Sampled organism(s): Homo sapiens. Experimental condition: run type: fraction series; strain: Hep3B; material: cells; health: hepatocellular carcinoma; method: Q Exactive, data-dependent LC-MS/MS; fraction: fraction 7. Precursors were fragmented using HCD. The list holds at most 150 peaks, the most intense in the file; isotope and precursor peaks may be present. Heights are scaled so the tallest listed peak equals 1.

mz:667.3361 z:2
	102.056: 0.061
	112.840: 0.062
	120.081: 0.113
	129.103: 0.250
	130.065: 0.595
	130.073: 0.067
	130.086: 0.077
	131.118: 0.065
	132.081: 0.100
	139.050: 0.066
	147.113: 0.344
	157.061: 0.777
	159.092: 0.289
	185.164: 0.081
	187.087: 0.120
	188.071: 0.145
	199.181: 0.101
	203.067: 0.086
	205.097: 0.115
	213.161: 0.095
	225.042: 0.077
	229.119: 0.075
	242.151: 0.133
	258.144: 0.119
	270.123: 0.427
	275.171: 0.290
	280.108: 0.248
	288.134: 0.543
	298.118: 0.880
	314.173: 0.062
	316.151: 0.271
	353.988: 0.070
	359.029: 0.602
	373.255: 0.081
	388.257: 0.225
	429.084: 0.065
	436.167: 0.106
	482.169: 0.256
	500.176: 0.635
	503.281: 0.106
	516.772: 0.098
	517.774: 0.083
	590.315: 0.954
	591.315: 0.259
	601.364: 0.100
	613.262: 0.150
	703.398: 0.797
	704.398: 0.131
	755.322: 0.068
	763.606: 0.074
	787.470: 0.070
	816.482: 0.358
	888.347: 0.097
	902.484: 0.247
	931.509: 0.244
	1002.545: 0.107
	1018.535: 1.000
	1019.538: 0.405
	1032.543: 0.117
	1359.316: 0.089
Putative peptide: EWSDLLSDLQK, 0.99
Mods: none; Elemental formula: C59H92N14O21; Error: +1.1 ppm; Bond coverage: 9 of 10; From protein: ATP-dependent 6-phosphofructokinase, muscle type (PFKM, P08237); Protein positions: 131-141; Organism: Homo sapiens; Residues whose order the peaks leave open: E1-W2
Fragment annotation: 102.056 [a1], 129.103 [y1-H2O], 130.086 [y1-NH3], 147.113 [y1], 159.092 [W immonium], 203.067 [internal-SD], 229.119 [internal-DL], 242.151 [internal-LQ], 258.144 [y2-NH3], 275.171 [y2], 288.134 [a2], 298.118 [b2-H2O], 316.151 [internal-SDL], 388.257 [y3], 500.176 [b4-H2O], 503.281 [y4], 590.315 [y5], 591.315 [y5 isotope], 613.262 [b5-H2O], 703.398 [y6], 704.398 [y6 isotope], 816.482 [y7], 931.509 [y8], 1018.535 [y9], 1019.538 [y9 isotope]